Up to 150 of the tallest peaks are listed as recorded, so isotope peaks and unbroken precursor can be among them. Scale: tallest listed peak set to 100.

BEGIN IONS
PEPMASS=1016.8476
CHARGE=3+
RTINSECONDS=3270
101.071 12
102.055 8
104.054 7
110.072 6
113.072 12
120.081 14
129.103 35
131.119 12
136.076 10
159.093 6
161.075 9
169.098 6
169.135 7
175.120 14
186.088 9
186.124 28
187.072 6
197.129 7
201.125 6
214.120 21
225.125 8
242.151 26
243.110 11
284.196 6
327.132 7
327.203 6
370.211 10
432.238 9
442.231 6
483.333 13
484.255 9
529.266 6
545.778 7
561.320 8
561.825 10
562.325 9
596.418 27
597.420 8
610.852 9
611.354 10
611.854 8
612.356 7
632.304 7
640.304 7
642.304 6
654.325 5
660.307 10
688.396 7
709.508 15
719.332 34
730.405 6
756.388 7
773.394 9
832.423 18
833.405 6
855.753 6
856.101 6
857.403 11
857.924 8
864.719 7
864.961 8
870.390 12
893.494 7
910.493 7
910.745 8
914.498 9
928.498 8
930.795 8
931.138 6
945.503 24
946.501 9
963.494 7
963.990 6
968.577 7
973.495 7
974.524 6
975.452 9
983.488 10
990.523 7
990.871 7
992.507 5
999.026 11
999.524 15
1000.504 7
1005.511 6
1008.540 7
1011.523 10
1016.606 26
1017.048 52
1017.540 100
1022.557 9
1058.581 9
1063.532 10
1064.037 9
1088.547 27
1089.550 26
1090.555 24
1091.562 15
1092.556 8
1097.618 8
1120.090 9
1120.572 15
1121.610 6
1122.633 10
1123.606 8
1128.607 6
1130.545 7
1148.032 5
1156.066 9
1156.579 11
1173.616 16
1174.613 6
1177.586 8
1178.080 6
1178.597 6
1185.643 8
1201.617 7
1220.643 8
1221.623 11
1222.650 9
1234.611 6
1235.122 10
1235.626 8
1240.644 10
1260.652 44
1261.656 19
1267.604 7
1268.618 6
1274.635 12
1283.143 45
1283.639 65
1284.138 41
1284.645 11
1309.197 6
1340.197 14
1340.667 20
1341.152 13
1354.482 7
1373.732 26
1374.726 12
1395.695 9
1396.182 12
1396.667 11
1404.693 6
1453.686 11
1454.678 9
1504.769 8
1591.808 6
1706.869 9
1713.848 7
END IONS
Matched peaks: 175.120 = y1 +R; 432.238 = y3 +WA; 870.390 = y7; 1130.545 = y9 +FL; 1267.604 = y10 +H; 963.494 = y16^2+; 1063.532 = y18^2+ +EA; 1177.586 = y20^2+ +DL; 1234.611 = y21^2+ +N; 1283.143 = y22^2+ +P; 242.151 = b2 +LQ; 370.211 = b3 +Q; 484.255 = b4 +N; 1274.635 = y22-NH3^2+; 225.125 = b2-NH3; 284.196 = internal-ALV; 327.132 = internal-PND; 101.071 = imm. Q; 102.055 = imm. E; 110.072 = imm. H; 120.081 = imm. F; 159.093 = imm. W; 963.990 = y16^2+ isotope; 1064.037 = y18^2+ isotope; 1178.080 = y20^2+ isotope; 1235.122 = y21^2+ isotope; 1235.626 = y21^2+ 2nd isotope; 1283.639 = y22^2+ isotope; 1284.138 = y22^2+ 2nd isotope; 1284.645 = y22^2+ 3rd isotope
Candidates: {"LQQNPNDLEALVFLGEHFLGHEDWAR": "99%"}
Modifications: none | Monoisotopic mass: 3047.4890 Da | Mass error: +10.5 ppm | Protein: Uncharacterized protein (DVU_1045, Q72D84) | Taxon: Nitratidesulfovibrio vulgaris | Observed mass: 3047.521 Da | Order not shown by the fragments: L1-Q2, D7-L8, E9-A10, L11-E16, F18-L19, G20-D23, W24-A25
Probable second peptide in the scan: NVLDSMISDILISQEAER, charge 2, m/z 1017.02; its peaks: 214.120 = b2; 327.203 = b3; 442.231 = b4; 529.266 = b5; 632.304 = y5; 660.307 = b6; 719.332 = y6; 773.394 = b7; 832.423 = y7; 945.503 = y8; 975.452 = b9; 1173.616 = y10; 1201.617 = b11; 1260.652 = y11; 1373.732 = y12; 1504.769 = y13; 1591.808 = y14

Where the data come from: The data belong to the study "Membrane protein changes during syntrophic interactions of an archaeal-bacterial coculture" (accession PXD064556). Species in the dataset: Nitratidesulfovibrio vulgaris str. Hildenborough and Methanococcus maripaludis S2. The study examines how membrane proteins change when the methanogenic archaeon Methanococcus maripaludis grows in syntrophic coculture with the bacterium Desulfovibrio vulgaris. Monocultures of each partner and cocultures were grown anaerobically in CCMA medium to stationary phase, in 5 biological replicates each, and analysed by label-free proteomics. Recorded for this sample: material: whole cells; medium: CCMA medium, anaerobic, 37 °C; time: stationary phase. The protein sample was treated with trypsin for digestion. The peptide ions were fragmented by HCD; the mass spectrometer was Orbitrap Exploris 480.